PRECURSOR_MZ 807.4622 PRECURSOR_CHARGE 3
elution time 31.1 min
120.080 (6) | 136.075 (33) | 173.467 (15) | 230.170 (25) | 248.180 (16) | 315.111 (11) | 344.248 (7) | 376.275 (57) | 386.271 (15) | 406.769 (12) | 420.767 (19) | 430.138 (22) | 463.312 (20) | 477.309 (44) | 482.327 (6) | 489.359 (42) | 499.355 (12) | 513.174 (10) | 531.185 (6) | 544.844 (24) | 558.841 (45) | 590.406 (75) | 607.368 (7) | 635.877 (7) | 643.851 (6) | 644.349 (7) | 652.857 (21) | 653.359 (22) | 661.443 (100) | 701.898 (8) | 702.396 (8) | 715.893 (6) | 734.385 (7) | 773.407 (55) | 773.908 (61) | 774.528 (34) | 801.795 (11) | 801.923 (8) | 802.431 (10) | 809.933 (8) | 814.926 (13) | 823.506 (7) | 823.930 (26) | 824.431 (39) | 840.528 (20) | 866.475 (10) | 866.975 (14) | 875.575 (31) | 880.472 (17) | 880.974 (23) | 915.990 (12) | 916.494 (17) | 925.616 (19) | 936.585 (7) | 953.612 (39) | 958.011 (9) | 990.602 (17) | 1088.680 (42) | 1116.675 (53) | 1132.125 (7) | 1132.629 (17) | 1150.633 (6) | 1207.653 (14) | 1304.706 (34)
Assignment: [+229.1629]-RLPPFLYPGC[+57.0215]DTLATLK[+229.1629]
Assignment confidence: 0.99
Also possible: nothing close
Modifications: a TMT 6/10/11-plex tag on the N-terminus, carbamidomethylation on C10 and a TMT 6/10/11-plex tag on K17 | Theoretical neutral mass: 2419.3703 Da | Precursor mass error: -2.3 ppm | Intensity explained: 87% | Cleavages seen: 14 of 16 | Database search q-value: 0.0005 | Protein: FAD-dependent oxidoreductase 2 FAD-binding domain-containing protein (CTHT_0020680, G0S3E1) | Position in protein: 320-336 | Organism: Chaetomium thermophilum | Measured neutral mass: 2419.365 Da | Order taken from the database: P3-F5
Fragment assignments: 120.080 imm(F), 136.075 imm(Y), 230.170 whole tag, 315.111 int(PGC[+57.0215]), 376.275 y1, 386.271 b1, 420.767 b5++, 430.138 int(PGC[+57.0215]D), 477.309 b6++, 482.327 b2-NH3, 489.359 y2, 499.355 b2, 531.185 int(PGC[+57.0215]DT), 558.841 b7++, 590.406 y3, 607.368 b8++, 635.877 b9++, 643.851 y10-H2O++, 644.349 y10-NH3++, 652.857 y10++, 653.359 y10++ M+1, 661.443 y4, 715.893 b10++, 734.385 y11++, 773.407 b11++, 773.908 b11++ M+1, 774.528 y5, 801.795 p-NH3+++, 814.926 b12-H2O++, 823.506 b5-NH3, 823.930 b12++, 824.431 b12++ M+1, 840.528 b5, 875.575 y6, 880.472 b13++, 880.974 b13++ M+1, 915.990 b14++, 916.494 b14++ M+1, 925.616 a6, 936.585 b6-NH3, 953.612 b6, 990.602 y7, 1088.680 a7, 1116.675 b7, 1132.629 y8-H2O, 1150.633 y8, 1207.653 y9, 1304.706 y10

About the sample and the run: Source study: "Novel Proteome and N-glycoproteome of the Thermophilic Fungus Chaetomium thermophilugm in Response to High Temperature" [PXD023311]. The sample analysed here came from Thermochaetoides thermophila. Recorded for this sample: strain: CGMCC 3.17990; material: mycelium; medium: CCM medium; time: 3 days growth; temperature: 30, 50 and 55 °C mixed in one TMT set; fraction: 16. The peptides come from proteins digested with trypsin. How were the spectra acquired? On Q Exactive Plus, using HCD.